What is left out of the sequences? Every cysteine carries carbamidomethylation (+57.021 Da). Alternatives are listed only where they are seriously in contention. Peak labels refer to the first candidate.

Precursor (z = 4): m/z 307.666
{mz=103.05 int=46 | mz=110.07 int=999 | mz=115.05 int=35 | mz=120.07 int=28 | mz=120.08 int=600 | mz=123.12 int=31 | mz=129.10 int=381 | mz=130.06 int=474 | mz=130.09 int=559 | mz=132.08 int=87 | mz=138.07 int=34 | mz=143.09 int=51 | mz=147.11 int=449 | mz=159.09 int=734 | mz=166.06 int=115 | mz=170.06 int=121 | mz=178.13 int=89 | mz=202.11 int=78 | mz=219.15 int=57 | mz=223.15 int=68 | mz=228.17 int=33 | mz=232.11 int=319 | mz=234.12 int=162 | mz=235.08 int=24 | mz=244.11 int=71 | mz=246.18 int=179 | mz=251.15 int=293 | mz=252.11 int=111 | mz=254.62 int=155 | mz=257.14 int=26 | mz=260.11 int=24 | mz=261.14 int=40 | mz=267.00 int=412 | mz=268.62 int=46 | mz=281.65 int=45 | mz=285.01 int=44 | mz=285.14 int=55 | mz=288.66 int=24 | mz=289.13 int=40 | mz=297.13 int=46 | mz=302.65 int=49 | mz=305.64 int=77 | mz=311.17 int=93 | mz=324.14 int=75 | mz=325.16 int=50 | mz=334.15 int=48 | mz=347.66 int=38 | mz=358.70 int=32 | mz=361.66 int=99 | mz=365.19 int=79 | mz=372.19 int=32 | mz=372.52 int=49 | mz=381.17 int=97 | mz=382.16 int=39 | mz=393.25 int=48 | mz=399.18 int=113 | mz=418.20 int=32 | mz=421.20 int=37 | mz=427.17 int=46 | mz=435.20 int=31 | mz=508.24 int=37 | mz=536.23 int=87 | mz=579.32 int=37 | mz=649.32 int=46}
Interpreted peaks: 147.11 = y1, 246.18 = y2, 393.25 = y3, 579.32 = y4, 358.70 = y5 2+, 372.19 = y8 3+, 251.15 = b2, 365.19 = b3, 649.32 = b5, 325.16 = b5 2+, 418.20 = b6 2+, 129.10 = y1-H2O, 130.09 = y1-NH3, 228.17 = y2-H2O, 281.65 = y4-NH3 2+, 223.15 = a2, 252.11 = int HN, 257.14 = int FH-CO, 285.14 = int FH, 324.14 = int HW, 334.15 = int WF, 399.18 = int HNF, 536.23 = int HNFH, 110.07 = H immonium, 120.08 = F immonium, 159.09 = W immonium
Proposed peptides:
1. LHNFHWFVK | 99%
Molecular formula: C62H82N16O11; Theoretical neutral mass: 1226.6349 Da; Explained intensity: 61%; Neutral mass: 1226.635 Da; Order not shown by the fragments: none

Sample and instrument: Proteolysis: trypsin. Measured on Q Exactive (HCD).